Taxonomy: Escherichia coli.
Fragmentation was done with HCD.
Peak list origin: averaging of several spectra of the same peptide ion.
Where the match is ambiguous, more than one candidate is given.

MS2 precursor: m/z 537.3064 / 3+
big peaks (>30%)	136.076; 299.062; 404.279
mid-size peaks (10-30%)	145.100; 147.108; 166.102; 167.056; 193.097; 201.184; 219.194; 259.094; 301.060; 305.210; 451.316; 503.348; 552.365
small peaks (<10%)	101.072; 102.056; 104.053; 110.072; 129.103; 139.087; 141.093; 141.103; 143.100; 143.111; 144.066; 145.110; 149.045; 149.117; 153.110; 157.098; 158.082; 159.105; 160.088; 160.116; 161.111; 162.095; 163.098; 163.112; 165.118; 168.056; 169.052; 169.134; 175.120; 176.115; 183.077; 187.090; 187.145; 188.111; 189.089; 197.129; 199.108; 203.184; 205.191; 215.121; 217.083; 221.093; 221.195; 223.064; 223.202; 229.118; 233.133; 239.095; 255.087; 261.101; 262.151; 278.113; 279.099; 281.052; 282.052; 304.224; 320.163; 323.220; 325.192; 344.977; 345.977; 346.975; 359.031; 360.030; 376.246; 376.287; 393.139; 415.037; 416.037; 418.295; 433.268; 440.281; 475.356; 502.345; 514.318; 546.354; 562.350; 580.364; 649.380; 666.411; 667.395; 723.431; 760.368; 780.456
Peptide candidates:
  (+304.21)-VVYGGYDTK(+304.21) - 99%
Elemental formula: C60[13C]14H116N16[15N]2O21
Calculated mass: 1608.8973 Da
Matched intensity: 35%
Source protein: Outer-membrane lipoprotein LolB (lolB, P61320)
Protein's organism: Escherichia coli
Fragment annotation: 136.076 immonium Y | 278.113 internal YGG | 305.210 cleaved tag | 320.163 internal VYG | 325.192 y3-H2O^2 | 376.287 a1 | 393.139 internal GGYD | 404.279 b1 | 451.316 y1 | 475.356 a2 | 503.348 b2 | 552.365 y2 | 649.380 y3-H2O | 666.411 b3 | 667.395 y3 | 723.431 b4 | 780.456 b5